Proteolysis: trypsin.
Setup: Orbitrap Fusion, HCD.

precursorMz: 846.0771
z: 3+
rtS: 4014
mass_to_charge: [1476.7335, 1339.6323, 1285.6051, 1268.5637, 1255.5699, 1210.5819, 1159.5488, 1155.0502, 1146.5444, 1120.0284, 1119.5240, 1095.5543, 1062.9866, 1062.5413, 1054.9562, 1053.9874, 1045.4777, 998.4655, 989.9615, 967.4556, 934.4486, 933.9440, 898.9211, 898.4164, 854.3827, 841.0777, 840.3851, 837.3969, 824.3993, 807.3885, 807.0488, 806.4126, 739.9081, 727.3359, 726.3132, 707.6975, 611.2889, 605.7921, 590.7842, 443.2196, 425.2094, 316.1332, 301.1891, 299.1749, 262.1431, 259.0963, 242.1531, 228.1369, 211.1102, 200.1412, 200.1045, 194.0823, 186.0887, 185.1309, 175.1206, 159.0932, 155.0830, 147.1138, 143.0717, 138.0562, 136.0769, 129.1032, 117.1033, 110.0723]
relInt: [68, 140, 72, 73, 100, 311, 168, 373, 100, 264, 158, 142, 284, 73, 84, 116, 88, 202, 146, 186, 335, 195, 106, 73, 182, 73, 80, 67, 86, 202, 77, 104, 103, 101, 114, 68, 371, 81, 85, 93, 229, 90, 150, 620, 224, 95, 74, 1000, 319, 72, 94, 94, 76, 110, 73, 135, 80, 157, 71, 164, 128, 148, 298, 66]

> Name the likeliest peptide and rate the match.
VQALEEANNDLEN(deam)KIQDWYDK (99%)

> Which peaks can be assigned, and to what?
129.1032 -> y1-H2O | 136.0769 -> immonium Y | 147.1138 -> y1 | 159.0932 -> immonium W | 185.1309 -> int. AL | 186.0887 -> int. AN | 200.1045 -> int. QA | 200.1412 -> a2 | 211.1102 -> b2-NH3 | 228.1369 -> b2 | 242.1531 -> int. IQ | 259.0963 -> int. EE | 262.1431 -> y2 | 299.1749 -> b3 | 425.2094 -> y3 | 443.2196 -> int. ALEE | 605.7921 -> y9++ | 611.2889 -> y4 | 726.3132 -> y5 | 840.3851 -> prec-NH3+++ | 854.3827 -> y6 | 898.4164 -> y14++ | 898.9211 -> y14++ isotope | 933.9440 -> y15++ | 934.4486 -> y15++ isotope | 967.4556 -> y7 | 989.9615 -> y16-NH3++ | 998.4655 -> y16++ | 1053.9874 -> y17-H2O++ | 1062.9866 -> y17++ | 1095.5543 -> y8 | 1119.5240 -> y18++ | 1120.0284 -> y18++ isotope | 1146.5444 -> y19-NH3++ | 1155.0502 -> y19++ | 1210.5819 -> y9 | 1339.6323 -> y10